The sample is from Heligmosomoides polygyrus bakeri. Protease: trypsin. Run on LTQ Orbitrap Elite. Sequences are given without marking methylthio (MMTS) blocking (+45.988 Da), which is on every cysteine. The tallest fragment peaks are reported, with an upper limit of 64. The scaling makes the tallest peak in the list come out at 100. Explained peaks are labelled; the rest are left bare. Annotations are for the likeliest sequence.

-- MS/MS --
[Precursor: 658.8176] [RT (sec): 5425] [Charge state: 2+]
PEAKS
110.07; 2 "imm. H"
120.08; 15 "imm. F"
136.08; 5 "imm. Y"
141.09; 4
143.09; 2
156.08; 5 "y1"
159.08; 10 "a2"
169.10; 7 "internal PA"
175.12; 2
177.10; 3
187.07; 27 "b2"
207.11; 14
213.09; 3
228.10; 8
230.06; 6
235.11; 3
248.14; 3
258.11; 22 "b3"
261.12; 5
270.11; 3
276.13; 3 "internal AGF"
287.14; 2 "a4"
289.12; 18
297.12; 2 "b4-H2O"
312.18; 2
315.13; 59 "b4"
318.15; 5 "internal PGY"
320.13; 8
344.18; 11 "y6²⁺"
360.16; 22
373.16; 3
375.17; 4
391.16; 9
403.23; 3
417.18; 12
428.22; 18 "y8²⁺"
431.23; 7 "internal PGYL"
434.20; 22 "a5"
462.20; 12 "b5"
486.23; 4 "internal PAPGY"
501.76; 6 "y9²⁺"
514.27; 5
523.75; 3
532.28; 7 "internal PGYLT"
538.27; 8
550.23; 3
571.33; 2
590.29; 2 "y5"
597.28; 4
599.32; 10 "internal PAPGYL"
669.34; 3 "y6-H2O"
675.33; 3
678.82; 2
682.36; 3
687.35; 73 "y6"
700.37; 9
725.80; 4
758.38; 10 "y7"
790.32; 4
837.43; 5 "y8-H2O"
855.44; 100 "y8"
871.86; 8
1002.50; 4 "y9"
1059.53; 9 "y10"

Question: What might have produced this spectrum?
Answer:
  DAAGFPAPGYLTH: firm